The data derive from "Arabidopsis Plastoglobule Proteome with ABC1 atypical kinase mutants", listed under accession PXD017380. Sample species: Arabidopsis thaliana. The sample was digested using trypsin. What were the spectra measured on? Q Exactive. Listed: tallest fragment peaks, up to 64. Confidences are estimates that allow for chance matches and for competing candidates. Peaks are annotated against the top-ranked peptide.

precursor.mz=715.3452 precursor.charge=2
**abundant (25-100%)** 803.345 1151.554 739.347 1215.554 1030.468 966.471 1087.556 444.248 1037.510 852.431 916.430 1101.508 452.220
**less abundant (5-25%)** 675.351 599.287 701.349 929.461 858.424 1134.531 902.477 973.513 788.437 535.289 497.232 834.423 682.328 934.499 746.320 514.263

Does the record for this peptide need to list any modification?
Yes, it is modified: oxidation on M8 and oxidation on M12.

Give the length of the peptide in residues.
It contains 13 residues.

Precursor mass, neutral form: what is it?
(m/z − 1.00728) × 2 = 1428.676 Da.

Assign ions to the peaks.
452.22 = y4, 599.29 = y5 +F, 746.32 = y6 +M[+15.9949], 803.35 = y7 +G, 916.43 = y8 +I, 1030.47 = y9 +N, 1101.51 = y10 +A, 1215.55 = y11 +N, 514.26 = b5, 535.29 = y5-64, 682.33 = y6-64, 739.35 = y7-64, 852.43 = y8-64, 966.47 = y9-64, 1037.51 = y10-64, 1151.55 = y11-64, 497.23 = b5-17

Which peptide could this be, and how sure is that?
TINANIGM[+15.9949]FGTM[+15.9949]K (confident, 99%)

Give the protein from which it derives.
ATP synthase subunit b, chloroplastic (atpF, P56759), residues 168 to 180.

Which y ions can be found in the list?
y4, y5, y6, y7, y8, y9, y10 and y11.